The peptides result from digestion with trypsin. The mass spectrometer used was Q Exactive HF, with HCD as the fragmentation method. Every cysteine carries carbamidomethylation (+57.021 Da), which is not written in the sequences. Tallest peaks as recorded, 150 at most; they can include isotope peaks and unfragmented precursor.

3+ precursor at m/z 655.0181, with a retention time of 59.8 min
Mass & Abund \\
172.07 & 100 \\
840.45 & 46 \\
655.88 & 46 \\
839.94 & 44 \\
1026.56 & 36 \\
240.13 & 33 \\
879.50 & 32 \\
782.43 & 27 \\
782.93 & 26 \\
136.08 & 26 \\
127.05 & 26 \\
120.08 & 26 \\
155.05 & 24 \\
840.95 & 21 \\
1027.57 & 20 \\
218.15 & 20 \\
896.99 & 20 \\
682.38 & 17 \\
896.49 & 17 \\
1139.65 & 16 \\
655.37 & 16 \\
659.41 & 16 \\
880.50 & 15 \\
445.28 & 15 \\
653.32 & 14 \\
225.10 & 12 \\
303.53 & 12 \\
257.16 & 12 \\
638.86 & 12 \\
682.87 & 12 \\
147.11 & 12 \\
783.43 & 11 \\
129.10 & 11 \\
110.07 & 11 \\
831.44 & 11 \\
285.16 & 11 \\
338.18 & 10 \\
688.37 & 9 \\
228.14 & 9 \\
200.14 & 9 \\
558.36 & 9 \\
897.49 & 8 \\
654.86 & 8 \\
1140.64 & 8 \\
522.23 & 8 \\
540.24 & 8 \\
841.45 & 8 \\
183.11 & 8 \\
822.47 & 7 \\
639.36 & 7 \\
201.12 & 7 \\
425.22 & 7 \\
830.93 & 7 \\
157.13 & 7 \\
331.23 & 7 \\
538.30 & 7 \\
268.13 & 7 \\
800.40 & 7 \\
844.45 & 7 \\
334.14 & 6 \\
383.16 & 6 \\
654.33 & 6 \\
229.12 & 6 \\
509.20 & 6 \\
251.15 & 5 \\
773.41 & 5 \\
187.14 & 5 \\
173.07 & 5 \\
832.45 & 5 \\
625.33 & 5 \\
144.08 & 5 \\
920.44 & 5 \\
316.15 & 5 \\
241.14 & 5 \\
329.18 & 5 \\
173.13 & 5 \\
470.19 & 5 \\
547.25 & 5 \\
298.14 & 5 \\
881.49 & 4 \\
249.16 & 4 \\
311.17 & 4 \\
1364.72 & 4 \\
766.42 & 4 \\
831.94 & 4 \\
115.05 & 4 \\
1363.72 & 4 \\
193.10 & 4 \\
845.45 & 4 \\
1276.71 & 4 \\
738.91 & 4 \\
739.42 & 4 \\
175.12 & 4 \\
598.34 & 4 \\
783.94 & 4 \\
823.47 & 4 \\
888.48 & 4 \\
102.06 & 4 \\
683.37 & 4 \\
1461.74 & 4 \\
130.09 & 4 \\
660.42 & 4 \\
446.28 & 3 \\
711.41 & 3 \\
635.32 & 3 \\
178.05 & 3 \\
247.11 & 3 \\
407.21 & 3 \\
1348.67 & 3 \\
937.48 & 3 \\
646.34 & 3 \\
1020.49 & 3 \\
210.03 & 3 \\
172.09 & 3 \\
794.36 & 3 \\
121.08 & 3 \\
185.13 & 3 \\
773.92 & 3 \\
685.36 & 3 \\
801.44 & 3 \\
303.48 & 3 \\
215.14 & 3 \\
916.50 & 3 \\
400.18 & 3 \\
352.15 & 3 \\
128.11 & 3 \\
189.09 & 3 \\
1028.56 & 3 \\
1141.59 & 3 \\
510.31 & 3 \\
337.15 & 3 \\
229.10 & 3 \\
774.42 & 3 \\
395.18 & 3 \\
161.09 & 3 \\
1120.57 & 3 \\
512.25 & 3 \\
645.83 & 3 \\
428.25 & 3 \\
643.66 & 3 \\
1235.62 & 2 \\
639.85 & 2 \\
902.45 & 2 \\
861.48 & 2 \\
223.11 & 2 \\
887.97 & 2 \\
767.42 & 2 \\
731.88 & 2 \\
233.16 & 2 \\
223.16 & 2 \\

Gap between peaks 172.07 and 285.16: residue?
That is a gap of 113.09, so it matches leucine or isoleucine (L/I) (residue mass 113.08).

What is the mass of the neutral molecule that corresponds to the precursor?
The calculation (m/z − 1.00728) × 3 returns 1962.032 Da.

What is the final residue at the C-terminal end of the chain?
K, that is, lysine.

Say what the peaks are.
y(1) at 147.11, y(2) at 218.15, y(3) at 331.23, y(4) at 445.28, y(5) at 558.36, y(6) at 659.41, y(7) at 822.47, y(8) at 879.50, y(9) at 1026.56, y(10) at 1139.65, y(11) at 1276.71, y(11)^2 at 638.86, y(12)^2 at 682.38, y(13)^2 at 738.91, y(14)^2 at 782.43, y(15)^2 at 839.94, y(16)^2 at 896.49, b(2) at 172.07, b(3) at 285.16, b(4) at 400.18, b(9) at 937.48, y(1)-18 at 129.10, y(1)-17 at 130.09, y(2)-18 at 200.14, y(2)-17 at 201.12, y(4)-17 at 428.25, y(8)-18 at 861.48, y(15)-18^2 at 830.93, y(16)-17^2 at 887.97, b(2)-17 at 155.05, b(3)-17 at 268.13, b(4)-17 at 383.16, b(5)-17 at 470.19, b(9)-17 at 920.44, a(2) at 144.08, a(3) at 257.16, int IA-28 at 157.13, int IA at 185.13, int TI-28 at 187.14, int TI at 215.14, int HL-28 at 223.16, int SH at 225.10, int NI at 228.14, int ID at 229.12, int HL at 251.15, int IDS-18 at 298.14, int TIN-18 at 311.17, int IDS at 316.15, int TIN at 329.18, int ISH at 338.18, int SISH at 425.22, immonium H at 110.07, immonium F at 120.08, immonium Y at 136.08, immonium F isotope at 121.08, b(2) isotope at 173.07, y(4) isotope at 446.28, y(11)^2 isotope at 639.36, y(11)^2 2nd isotope at 639.85, y(6) isotope at 660.42, y(12)^2 isotope at 682.87, y(12)^2 2nd isotope at 683.37, y(14)^2 isotope at 782.93, y(14)^2 2nd isotope at 783.43, y(14)^2 3rd isotope at 783.94, y(7) isotope at 823.47, y(15)-18^2 isotope at 831.44, y(15)-18^2 2nd isotope at 831.94, y(15)-18^2 3rd isotope at 832.45, y(15)^2 isotope at 840.45, y(15)^2 2nd isotope at 840.95, y(15)^2 3rd isotope at 841.45, y(8) isotope at 880.50, y(16)^2 isotope at 896.99, y(16)^2 2nd isotope at 897.49, y(9) isotope at 1027.57, y(9) 2nd isotope at 1028.56, y(10) isotope at 1140.64

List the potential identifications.
GNIDSISHLFGYTINIAK
How sure: firm, 99%